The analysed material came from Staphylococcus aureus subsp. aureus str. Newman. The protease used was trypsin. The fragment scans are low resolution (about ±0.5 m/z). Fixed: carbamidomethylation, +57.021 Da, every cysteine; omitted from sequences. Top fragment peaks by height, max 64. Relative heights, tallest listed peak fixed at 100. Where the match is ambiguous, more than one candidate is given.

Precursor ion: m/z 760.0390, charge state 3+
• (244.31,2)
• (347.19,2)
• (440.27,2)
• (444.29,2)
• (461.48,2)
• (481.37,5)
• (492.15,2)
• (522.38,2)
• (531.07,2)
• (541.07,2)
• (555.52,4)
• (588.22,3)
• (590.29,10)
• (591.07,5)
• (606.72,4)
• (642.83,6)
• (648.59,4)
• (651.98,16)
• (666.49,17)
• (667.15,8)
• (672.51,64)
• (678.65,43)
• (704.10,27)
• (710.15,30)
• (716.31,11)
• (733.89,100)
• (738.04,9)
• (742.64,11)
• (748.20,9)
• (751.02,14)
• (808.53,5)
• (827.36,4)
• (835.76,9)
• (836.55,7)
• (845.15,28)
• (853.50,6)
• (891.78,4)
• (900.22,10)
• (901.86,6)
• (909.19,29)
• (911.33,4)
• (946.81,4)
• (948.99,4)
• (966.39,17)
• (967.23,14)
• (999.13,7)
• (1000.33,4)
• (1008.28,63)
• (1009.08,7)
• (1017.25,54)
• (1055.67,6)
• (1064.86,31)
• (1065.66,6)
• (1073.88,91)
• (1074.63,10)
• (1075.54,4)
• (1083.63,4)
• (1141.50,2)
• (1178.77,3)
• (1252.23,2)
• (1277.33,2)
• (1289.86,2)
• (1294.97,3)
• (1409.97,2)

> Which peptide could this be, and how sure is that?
{"EEK(+8.01)TEDINQTK(+8.01)QDIQDTLN": "99%"}

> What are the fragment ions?
347.19 [y3], 590.29 [y5], 827.36 [y14^2], 891.78 [y15^2], 853.50 [b7], 667.15 [b11^2], 845.15 [b14^2], 909.19 [b15^2], 966.39 [b16^2], 1017.25 [b17^2], 678.65 [b17^3], 1073.88 [b18^2], 716.31 [b18^3], 900.22 [b15-H2O^2], 1008.28 [b17-H2O^2], 1064.86 [b18-H2O^2]

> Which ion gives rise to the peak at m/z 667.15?
That's b11^2 at m/z 667.15, in other words the first 11 residues (EEKTEDINQTK), charge 2+.

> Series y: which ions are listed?
y3, y5, y14 and y15.

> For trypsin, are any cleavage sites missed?
The peptide contains none.

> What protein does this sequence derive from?
Uncharacterized protein (NCTC10702_01634, A0A380EGC0), residues 26 to 44; it is shared, with other genes numbering 1.